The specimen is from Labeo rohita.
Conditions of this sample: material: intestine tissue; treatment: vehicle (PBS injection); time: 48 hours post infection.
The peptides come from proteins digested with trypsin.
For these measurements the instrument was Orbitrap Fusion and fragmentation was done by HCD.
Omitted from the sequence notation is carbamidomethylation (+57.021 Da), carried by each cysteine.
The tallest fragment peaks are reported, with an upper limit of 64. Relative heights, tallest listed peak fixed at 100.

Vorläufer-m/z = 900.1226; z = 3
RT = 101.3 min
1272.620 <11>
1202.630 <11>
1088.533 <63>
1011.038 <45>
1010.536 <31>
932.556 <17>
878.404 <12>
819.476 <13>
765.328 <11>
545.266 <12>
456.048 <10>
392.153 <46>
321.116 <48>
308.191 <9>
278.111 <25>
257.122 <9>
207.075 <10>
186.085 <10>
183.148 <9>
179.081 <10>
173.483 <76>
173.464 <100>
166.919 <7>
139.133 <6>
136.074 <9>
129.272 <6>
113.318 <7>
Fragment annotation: 765.328 = y(6), 878.404 = y(7) +L, 1088.533 = y(9) +PL, 1010.536 = y(18)(2+), 207.075 = b(1) +(carb)-Y, 321.116 = b(2) +N, 392.153 = b(3) +A, 179.081 = a(1), 257.122 = internal NAA, 136.074 = Y immonium, 1011.038 = y(18)(2+)+i
Peptide candidates:
1. (carb)-YNAADTPPLLQQAALPLLTNDQCK	tentative